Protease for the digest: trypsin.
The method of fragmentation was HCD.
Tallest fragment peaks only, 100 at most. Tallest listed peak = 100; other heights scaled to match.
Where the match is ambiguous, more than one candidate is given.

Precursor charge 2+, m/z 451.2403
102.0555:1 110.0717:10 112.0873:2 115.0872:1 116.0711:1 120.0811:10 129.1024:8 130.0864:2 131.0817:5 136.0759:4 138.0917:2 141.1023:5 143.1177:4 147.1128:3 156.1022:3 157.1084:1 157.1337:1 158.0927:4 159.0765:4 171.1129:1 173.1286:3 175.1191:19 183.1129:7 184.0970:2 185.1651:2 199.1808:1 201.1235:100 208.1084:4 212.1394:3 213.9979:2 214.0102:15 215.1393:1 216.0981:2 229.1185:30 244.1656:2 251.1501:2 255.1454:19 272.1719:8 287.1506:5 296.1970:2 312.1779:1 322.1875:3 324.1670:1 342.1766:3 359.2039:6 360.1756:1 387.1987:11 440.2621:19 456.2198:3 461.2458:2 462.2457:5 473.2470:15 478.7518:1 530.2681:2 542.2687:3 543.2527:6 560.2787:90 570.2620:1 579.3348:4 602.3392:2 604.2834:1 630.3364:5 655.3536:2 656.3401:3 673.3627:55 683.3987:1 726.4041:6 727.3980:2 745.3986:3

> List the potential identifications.
DLISNSPR 99%

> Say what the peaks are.
112.0873 (immonium R-NH3), 157.1084 (y(1)-H2O), 158.0927 (y(1)-NH3), 175.1191 (y(1)), 201.1235 (a(2)), 229.1185 (b(2)), 255.1454 (y(2)-NH3), 272.1719 (y(2)), 342.1766 (y(3)-NH3), 359.2039 (y(3)), 456.2198 (y(4)-NH3), 473.2470 (y(4)), 542.2687 (y(5)-H2O), 543.2527 (y(5)-NH3), 560.2787 (y(5)), 655.3536 (y(6)-H2O), 656.3401 (y(6)-NH3), 673.3627 (y(6))

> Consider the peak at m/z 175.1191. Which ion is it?
m/z 175.1191 is labelled y(1), which refers to the last residue (R), charge 1+.

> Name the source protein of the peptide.
DNA-directed RNA polymerase II subunit RPB3 (POLR2C, P19387, Homo sapiens), residues 119 to 126.

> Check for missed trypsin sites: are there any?
It has none.

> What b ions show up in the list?
b2.